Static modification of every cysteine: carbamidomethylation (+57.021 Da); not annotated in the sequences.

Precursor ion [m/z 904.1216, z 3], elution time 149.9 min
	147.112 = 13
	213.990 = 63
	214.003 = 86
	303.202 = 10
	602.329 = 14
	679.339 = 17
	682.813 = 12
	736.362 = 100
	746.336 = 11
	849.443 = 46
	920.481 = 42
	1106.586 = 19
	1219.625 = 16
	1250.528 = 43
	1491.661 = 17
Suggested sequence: VGGQFIQM[+15.9949]EDEIAGISVALGASMSGVK (confidence 90%)
Modified residues: oxidation on M8
Mass error: +2.8 ppm
Share of listed intensity explained: 63%
Bond coverage: 10 of 26
Protein: OorA subunit of 2-oxoglutarate:acceptor oxidoreductase (NAMH_1228, B9L5I3)
Neutral mass: 2709.343 Da
Residues the ladder does not order: V1-I6, Q7-E11, I12-G14, S16-V17, A21-S24, G25-V26
Ions assigned: y1 = 147.112, y3 = 303.202, b6 = 602.329, y7 = 679.339, y8 = 736.362, y9 = 849.443, y10 = 920.481, y12 = 1106.586, b11 = 1250.528, b14 = 1491.661

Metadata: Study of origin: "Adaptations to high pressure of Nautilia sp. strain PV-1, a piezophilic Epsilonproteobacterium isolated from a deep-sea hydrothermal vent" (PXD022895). The sample was prepared from Nautilia sp. PV-1. The sample: strain: PV-1; material: cells; genome: NZ_CP026530. The digest was prepared with trypsin. Spectrometer: Q Exactive HF.